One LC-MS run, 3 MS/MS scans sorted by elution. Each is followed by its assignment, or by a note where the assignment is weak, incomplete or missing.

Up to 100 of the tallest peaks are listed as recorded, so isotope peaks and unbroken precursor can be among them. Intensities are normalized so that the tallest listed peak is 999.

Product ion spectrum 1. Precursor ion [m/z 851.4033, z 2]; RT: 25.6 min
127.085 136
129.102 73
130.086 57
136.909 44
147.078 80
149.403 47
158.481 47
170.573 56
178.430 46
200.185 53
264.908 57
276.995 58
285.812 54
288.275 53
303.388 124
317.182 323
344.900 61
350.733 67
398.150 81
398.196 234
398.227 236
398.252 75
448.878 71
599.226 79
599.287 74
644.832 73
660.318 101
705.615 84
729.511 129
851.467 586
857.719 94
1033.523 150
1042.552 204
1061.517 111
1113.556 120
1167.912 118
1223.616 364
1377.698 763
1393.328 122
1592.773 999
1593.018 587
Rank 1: none found

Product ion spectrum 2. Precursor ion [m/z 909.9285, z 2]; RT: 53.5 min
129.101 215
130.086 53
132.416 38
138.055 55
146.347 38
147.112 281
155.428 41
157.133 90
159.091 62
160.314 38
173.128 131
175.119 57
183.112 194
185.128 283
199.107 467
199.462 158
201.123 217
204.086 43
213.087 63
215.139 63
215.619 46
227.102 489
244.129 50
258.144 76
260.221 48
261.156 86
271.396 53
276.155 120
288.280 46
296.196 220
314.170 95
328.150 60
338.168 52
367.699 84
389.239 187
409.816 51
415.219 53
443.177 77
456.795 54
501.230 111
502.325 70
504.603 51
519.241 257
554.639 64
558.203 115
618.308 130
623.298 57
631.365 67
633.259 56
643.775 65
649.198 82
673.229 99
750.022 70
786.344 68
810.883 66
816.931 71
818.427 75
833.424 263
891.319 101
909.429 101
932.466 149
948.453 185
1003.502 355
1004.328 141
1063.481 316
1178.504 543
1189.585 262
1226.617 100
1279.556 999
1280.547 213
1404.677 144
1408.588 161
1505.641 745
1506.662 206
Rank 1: unidentified

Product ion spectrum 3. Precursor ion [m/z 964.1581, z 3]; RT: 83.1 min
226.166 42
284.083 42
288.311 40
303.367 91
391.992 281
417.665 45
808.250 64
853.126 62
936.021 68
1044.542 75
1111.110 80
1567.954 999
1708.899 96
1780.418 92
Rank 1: no reliable match

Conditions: Origin (species): Schistosoma mansoni. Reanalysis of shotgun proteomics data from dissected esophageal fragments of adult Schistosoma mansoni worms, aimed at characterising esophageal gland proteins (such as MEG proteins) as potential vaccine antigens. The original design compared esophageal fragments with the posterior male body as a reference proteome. Recorded for this sample: material: esophageal fragment of adult worm; time: adult, 45 days after mouse infection. The proteins had been digested by trypsin. Tandem mass spectra were obtained on Q Exactive HF.